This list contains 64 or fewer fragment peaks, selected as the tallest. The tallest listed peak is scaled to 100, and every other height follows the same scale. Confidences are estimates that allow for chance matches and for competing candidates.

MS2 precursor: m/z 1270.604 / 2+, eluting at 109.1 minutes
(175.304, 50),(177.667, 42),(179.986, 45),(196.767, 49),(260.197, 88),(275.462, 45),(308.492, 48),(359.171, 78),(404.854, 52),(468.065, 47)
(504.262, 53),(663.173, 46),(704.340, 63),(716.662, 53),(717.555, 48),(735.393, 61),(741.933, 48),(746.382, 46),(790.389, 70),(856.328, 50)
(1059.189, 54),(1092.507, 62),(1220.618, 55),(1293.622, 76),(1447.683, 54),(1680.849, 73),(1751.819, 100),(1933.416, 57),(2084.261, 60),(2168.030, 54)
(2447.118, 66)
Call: FQTIYHTLEDTVTATDAEEDLK
Match confidence: low, 60%
Other contenders: something unlisted - low, 40%
Precursor neutral mass: 2539.193 Da
Fragment matches: y2 at 260.197 | b3-H2O at 359.171 | y4 at 504.262 | y6 at 704.340 | b6 at 790.389 | y10 at 1092.507

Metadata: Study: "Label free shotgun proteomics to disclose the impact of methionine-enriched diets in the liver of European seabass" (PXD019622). The analysed material came from Dicentrarchus labrax. Recorded for this sample: material: liver; time: 85 days of feeding. The sample was digested using trypsin. Data were collected on Q Exactive.